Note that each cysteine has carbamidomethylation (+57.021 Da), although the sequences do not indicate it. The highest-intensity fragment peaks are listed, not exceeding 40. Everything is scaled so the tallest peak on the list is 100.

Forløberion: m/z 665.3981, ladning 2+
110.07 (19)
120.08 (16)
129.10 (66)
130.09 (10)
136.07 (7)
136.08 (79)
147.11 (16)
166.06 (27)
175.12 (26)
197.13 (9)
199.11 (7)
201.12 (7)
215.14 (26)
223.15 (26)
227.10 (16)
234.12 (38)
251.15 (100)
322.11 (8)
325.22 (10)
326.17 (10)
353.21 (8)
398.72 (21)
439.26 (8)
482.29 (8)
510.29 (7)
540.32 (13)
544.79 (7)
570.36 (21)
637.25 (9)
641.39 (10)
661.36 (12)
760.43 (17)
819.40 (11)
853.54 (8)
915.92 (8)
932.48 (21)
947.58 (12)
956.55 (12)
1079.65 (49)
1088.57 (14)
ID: LHPEVIAPVKIN
Posterior probability: 85%
Mods: none | Elemental formula: C62H104N16O16 | Precursor error: +0.0 ppm | Share of listed intensity explained: 39% | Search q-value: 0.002 | Organism: Marchantia polymorpha | Peptide ends: one end was not made by the enzyme
Matched peaks: [(570.36, "y(5)"), (641.39, "y(6)"), (853.54, "y(8)"), (1079.65, "y(10)"), (540.32, "y(10)++"), (251.15, "b(2)"), (760.43, "b(7)"), (956.55, "b(9)"), (223.15, "a(2)"), (325.22, "PVK internal"), (326.17, "PEV internal"), (439.26, "PEVI internal"), (510.29, "PEVIA internal"), (110.07, "H immonium")]

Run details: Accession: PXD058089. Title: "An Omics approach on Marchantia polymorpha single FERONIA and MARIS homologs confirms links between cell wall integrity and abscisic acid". Sampled organism(s): Marchantia polymorpha. Conditions of this sample: run type: fraction series; material: thallus with rhizoids; pooled conditions: Tak-1, Tak-2, Mpfer-1, Mpmri-1; extract: strong cation exchange fractionation; fraction: SCX fraction 8. The protease here was trypsin. MS instrument: Q Exactive Plus | fragmentation: HCD.